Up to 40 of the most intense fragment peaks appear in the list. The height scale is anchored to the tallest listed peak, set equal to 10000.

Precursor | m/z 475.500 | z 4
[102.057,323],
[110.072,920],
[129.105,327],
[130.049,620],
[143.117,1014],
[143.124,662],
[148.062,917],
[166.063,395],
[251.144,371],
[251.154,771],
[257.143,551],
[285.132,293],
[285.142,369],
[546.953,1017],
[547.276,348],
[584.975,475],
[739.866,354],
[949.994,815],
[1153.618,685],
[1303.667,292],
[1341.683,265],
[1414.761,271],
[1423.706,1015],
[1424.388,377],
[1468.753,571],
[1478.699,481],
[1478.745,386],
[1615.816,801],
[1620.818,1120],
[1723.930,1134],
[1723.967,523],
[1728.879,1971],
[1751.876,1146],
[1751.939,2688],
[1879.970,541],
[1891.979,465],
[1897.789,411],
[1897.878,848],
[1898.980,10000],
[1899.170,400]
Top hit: GIIHHFKTM(ox)HRYTLE, probability 0.90
PTMs: oxidation on M9
Bonds covered: 6 of 14
Species: Homo sapiens
Order taken from the database: G1-I2, F6-T13
Assigned peaks: p = 1898.98; b14 = 1751.94; y13 = 1728.88; a14 = 1723.93; b13-H2O = 1620.82; b13^3 = 546.95; a2 = 143.12; Imm-H = 110.07; y1 = 148.06; p^2 = 949.99; y12 = 1615.82; y1-H2O = 130.05; y11 = 1478.70; y11^2 = 739.87; Imm-E = 102.06; y10 = 1341.68

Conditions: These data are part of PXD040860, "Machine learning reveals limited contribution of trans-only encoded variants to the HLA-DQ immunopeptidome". This one is from Homo sapiens. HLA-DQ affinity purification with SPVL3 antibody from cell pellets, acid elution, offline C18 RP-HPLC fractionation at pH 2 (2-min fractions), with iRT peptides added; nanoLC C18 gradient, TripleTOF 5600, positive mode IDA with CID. Sample details: run type: fraction series; strain: IHW09084; material: HLA-homozygous B lymphoblastoid cells; medium: RPMI with 15% fetal bovine serum and sodium pyruvate; extract: HLA-DQ-bound peptides (SPVL3 antibody affinity eluate); fraction: RP-HPLC fraction 20. The peptides were analyzed without enzymatic digestion. Instrument for these spectra: TripleTOF 5600.